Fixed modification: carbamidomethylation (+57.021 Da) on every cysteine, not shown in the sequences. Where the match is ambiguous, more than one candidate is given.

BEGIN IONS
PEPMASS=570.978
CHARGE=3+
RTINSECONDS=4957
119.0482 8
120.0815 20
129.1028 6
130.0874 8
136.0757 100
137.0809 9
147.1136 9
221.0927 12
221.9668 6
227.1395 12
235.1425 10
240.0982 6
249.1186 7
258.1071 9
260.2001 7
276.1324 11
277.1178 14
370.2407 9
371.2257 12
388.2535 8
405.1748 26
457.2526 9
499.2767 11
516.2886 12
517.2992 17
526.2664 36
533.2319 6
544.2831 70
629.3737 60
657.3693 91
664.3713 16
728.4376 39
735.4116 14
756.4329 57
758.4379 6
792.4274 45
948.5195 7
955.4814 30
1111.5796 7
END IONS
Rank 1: RGTAASIVYGAFEQIK (near certain, 99%)
Chemical formula: C77H123N21O23
Monoisotopic mass: 1709.9101 Da
Intensity explained: 89%
Bond coverage: 11 of 15
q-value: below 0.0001
Source protein: Small ribosomal subunit protein uS7 (rpsG, Q97SQ4)
Position in protein: 36-51
Observed mass: 1709.912 Da
Order not fixed by the main ion series: R1-A5
Peaks accounted for:
136.08 → imm. Y
657.37 → b7
544.28 → b6
629.37 → a7
756.43 → b8
792.43 → y7
728.44 → a8
526.27 → b6-H2O
955.48 → y8
405.17 → int. FEQ
120.08 → imm. F
517.30 → y4
664.37 → y5
277.12 → int. FE
735.41 → y6
516.29 → a6
221.09 → int. YG
371.23 → y3-NH3
276.13 → int. GAF
258.11 → int. EQ
137.08 → imm. Y iso1
457.25 → b5
147.11 → y1
130.09 → y1-NH3
388.25 → y3
260.20 → y2
240.10 → int. EQ-H2O
129.10 → y1-H2O

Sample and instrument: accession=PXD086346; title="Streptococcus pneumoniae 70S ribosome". The biological source of the sample is Streptococcus pneumoniae TIGR4. Conditions of this sample: strain: TIGR4; material: purified 70S ribosome; genotype: wild type; extract: in-gel trypsin digest, three gel slices. For digestion, trypsin was used. MS instrument: Q Exactive HF.